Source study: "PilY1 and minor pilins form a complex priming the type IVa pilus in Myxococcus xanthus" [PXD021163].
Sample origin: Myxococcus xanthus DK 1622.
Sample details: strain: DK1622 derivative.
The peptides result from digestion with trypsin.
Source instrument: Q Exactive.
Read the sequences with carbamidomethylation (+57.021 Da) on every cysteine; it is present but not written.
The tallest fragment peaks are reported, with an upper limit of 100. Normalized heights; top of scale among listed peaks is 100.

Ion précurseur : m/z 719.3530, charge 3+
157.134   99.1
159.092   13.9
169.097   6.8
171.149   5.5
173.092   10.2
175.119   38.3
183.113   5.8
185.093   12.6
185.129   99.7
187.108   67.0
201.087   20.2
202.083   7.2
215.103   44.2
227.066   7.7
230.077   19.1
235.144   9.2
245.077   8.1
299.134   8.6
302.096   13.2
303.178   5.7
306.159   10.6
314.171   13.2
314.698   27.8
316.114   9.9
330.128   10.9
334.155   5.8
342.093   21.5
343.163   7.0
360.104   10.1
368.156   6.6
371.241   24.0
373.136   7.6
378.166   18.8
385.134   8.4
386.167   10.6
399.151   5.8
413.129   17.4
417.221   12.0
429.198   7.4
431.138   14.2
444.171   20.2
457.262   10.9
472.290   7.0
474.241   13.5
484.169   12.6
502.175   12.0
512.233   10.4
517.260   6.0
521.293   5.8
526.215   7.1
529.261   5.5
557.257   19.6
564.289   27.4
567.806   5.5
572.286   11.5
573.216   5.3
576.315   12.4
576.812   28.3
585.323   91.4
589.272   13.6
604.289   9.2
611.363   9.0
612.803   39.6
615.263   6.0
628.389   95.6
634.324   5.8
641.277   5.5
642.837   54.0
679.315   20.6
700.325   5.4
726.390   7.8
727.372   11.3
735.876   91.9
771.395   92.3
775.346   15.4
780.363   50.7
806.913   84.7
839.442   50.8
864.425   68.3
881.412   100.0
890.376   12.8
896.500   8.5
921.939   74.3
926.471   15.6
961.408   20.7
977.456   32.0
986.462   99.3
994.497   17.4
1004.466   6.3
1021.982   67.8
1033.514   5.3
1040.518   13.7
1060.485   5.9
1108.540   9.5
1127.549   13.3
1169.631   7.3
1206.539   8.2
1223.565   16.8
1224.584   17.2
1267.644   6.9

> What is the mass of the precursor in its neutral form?
2155.037 Da, i.e. (m/z − 1.00728) × 3.

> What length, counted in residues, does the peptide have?
19 residues long.

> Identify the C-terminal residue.
It is arginine (R).

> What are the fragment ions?
157.134 is a2 | 159.092 is immonium W | 173.092 is int AE-CO | 175.119 is y1 | 185.129 is b2 | 201.087 is int AE | 227.066 is int ED-H2O | 245.077 is int ED | 302.096 is int DDA | 314.171 is b3 | 314.698 is y5(2+) | 316.114 is int AED | 342.093 is int EDD-H2O | 360.104 is int EDD | 371.241 is y3 | 373.136 is int DDAA | 429.198 is b4 | 431.138 is int AEDD | 457.262 is y8(2+) | 521.293 is y9(2+) | 526.215 is b5-H2O | 576.315 is y10-H2O(2+) | 576.812 is y10-NH3(2+) | 585.323 is y10(2+) | 611.363 is y5-NH3 | 615.263 is b6 | 628.389 is y5 | 634.324 is y11-NH3(2+) | 642.837 is y11(2+) | 726.390 is y6-NH3 | 735.876 is y12(2+) | 771.395 is y13(2+) | 806.913 is y14(2+) | 864.425 is y15(2+) | 896.500 is y8-NH3 | 921.939 is y16(2+) | 977.456 is y17-H2O(2+) | 986.462 is y17(2+) | 1021.982 is y18(2+) | 1169.631 is y10 | 1267.644 is y11-NH3

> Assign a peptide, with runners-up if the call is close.
#1 LAEDDAAWDQQGLDTRPVR (prob. 0.99)

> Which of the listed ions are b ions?
b2, b3, b4 and b6.